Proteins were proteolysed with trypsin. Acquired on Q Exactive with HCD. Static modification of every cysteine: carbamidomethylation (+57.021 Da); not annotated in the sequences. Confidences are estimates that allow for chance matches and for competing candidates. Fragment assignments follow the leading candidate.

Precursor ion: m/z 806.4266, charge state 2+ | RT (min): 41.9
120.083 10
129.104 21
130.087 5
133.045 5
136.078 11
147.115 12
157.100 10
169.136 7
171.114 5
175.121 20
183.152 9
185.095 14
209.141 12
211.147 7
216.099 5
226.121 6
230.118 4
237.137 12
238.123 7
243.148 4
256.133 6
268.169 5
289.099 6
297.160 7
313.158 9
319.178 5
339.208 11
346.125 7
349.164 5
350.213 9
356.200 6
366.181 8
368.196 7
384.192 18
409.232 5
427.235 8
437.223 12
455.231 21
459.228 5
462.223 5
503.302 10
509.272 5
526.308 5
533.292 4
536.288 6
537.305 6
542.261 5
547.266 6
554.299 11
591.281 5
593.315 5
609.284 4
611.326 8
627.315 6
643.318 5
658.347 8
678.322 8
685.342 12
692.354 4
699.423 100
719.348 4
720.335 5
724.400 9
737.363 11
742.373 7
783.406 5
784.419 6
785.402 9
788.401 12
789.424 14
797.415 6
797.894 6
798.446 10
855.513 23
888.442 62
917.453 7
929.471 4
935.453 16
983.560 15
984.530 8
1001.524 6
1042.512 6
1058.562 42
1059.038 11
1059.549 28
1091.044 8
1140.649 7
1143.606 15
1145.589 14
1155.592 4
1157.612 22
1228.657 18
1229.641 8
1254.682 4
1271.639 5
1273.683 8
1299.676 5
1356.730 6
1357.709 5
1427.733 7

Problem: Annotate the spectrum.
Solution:
147.115 → y1
462.223 → y4
591.281 → y5
888.442 → y8
1001.524 → y9
1058.562 → y10
1157.612 → y11
1228.657 → y12
1299.676 → y13
1356.730 → y14
1427.733 → y15
185.095 → b2
256.133 → b3
313.158 → b4
384.192 → b5
455.231 → b6
554.299 → b7
611.326 → b8
724.400 → b9
129.104 → y1-H2O
130.087 → y1-NH3
238.123 → b3-H2O
366.181 → b5-H2O
437.223 → b6-H2O
536.288 → b7-H2O
593.315 → b8-H2O
157.100 → a2
356.200 → a5
427.235 → a6
526.308 → a7
797.415 → p-H2O++
797.894 → p-NH3++
226.121 → internal PAG
268.169 → internal GIP
297.160 → internal PAGA
368.196 → internal PAGAA

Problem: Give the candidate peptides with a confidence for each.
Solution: SPAGAAVGIPLSEDEAK (confidence 99%)

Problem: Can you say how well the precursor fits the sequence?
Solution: The theoretical value, m/z 806.4149, yields a relative error of +14.6 ppm.

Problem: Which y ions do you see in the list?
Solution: y1, y4, y5, y8, y9, y10, y11, y12, y13, y14 and y15.

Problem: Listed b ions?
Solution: b2, b3, b4, b5, b6, b7, b8 and b9.